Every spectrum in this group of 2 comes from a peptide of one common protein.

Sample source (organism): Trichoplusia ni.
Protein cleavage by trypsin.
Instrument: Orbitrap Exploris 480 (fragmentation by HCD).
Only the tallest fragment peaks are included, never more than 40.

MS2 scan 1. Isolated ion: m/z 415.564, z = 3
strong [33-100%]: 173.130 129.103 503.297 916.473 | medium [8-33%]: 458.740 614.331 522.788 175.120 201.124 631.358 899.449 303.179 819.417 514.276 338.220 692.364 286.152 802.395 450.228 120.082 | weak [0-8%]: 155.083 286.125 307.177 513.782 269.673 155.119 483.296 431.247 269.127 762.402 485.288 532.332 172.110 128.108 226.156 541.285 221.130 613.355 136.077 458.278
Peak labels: 175.120 (y1); 303.179 (y2); 503.297 (y4); 631.358 (y5); 762.402 (y6); 819.417 (y7); 916.473 (y8); 458.740 (y8^2); 522.788 (y9^2); 201.124 (b2); 483.296 (b5); 614.331 (b6); 286.152 (y2-NH3); 485.288 (y4-H2O); 307.177 (y5-H2O^2); 802.395 (y7-NH3); 899.449 (y8-NH3); 450.228 (y8-NH3^2); 513.782 (y9-H2O^2); 514.276 (y9-NH3^2); 173.130 (a2); 155.083 (internal-PG); 226.156 (internal-KP); 286.125 (internal-PGM)
Match: TVKPGMQSLQR (99%)

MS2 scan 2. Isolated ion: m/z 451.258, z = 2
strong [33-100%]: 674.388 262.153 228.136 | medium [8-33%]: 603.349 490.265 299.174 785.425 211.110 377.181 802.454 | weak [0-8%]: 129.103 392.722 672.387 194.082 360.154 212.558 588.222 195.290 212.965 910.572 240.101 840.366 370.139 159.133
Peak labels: 262.153 (y2); 377.181 (y3); 490.265 (y4); 603.349 (y5); 674.388 (y6); 802.454 (y7); 228.136 (b2); 299.174 (b3); 360.154 (y3-NH3); 785.425 (y7-NH3); 392.722 (y7-H2O^2); 211.110 (b2-NH3)
Match: VQAIIDSR (99%)

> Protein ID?
Conserved oligomeric Golgi complex subunit 1 (LOC113503349, A0A7E5WK17).

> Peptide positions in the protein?
TVKPGMQSLQR (161-171), VQAIIDSR (414-421).

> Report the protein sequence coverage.
The peptides cover 19 of the 937 residues, i.e. 2%.